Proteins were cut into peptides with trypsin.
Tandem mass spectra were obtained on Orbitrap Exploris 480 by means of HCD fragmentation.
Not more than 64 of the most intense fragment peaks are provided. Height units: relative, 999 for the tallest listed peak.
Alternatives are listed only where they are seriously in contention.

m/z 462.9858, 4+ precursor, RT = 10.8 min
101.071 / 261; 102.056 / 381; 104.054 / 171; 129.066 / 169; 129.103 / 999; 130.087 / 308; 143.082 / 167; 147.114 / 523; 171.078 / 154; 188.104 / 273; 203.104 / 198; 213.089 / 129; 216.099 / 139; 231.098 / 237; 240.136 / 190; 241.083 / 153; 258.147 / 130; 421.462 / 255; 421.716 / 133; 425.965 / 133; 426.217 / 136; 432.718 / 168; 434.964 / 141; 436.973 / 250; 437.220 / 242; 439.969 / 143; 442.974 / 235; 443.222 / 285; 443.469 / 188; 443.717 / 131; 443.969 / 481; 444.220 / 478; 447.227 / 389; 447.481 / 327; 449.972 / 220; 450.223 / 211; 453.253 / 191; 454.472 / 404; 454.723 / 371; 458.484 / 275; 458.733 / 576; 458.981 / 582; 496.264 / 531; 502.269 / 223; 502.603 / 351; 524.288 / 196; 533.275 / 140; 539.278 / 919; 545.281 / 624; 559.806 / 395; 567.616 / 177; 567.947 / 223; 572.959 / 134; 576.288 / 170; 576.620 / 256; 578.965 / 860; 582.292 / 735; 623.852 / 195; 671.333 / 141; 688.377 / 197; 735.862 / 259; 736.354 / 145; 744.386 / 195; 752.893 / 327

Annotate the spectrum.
{"147.11": "y1", "524.29": "y8(2+)", "559.81": "y9(2+)", "623.85": "y10(2+)", "688.38": "y11(2+)", "752.89": "y12(2+)", "502.27": "y12(3+)", "545.28": "y13(3+)", "578.97": "y14(3+)", "216.10": "b2", "444.22": "b11(3+)", "129.10": "y1-H2O", "130.09": "y1-NH3", "258.15": "y2-NH3", "744.39": "y12-NH3(2+)", "188.10": "a2", "458.48": "prec-H2O(4+)", "458.73": "prec-NH3(4+)", "101.07": "imm(Q)", "102.06": "imm(E)", "104.05": "imm(M)", "458.98": "prec-NH3(4+) isotope", "502.60": "y12(3+) isotope"}

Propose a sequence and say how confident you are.
NTEEEKAKRDELMQK 99%

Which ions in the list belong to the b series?
b2 and b11.

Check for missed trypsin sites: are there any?
3, on the C-terminal side of K6, K8 and R9.

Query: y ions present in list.
y1, y8, y9, y10, y11, y12, y13 and y14.

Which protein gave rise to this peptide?
Formiminotetrahydrofolate cyclodeaminase (SAMN02745219_02209, A0A1M6I5P9, Desulfofundulus thermosubterraneus), residues 97 to 111.